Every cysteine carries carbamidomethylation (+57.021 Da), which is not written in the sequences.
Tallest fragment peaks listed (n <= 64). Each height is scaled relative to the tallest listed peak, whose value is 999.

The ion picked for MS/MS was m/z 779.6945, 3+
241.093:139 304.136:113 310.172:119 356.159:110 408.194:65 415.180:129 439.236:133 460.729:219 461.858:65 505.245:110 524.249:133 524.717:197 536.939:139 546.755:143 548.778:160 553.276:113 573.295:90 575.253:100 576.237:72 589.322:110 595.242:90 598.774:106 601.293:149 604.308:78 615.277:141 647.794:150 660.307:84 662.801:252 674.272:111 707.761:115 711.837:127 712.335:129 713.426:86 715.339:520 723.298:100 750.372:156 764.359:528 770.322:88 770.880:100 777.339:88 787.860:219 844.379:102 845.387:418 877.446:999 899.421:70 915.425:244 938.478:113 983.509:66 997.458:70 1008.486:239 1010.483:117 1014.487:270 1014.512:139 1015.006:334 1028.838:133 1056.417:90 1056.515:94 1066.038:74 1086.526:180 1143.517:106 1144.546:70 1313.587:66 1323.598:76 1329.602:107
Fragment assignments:
| m/z | ion |
|---|---|
| 310.172 | y2 |
| 715.339 | y6 |
| 844.379 | y7 |
| 915.425 | y8 |
| 1014.487 | y9 |
| 1143.517 | y10 |
| 1329.602 | y12 |
| 601.293 | b5 |
| 764.359 | b6 |
| 877.446 | b7 |
| 1008.486 | b8 |
| 1323.598 | b11 |
| 711.837 | b12 2+ |
| 997.458 | y9-NH3 |
| 524.249 | b9-H2O 2+ |
| 408.194 | int YLM |
| 712.335 | b12 2+ isotope |
Candidates:
1. RDESIYLMGEEVAEYNGAYK	99%
Modified residues: none
Elemental formula: C102H153N25O36S
Calculated mass: 2336.0631 Da
Precursor mass error: -0.6 ppm
Matched intensity: 40%
Bonds covered: 10 of 19
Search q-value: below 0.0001
Taxon: Flavobacterium johnsoniae
Neutral mass: 2336.062 Da

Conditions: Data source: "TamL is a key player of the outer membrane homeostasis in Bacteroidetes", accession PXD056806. Organism of origin: Flavobacterium johnsoniae. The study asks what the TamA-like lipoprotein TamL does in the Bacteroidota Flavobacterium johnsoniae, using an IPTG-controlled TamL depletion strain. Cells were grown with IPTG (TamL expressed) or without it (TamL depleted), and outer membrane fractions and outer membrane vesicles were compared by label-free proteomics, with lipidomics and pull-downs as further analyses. The peptides result from digestion with trypsin. Data were collected on timsTOF Pro.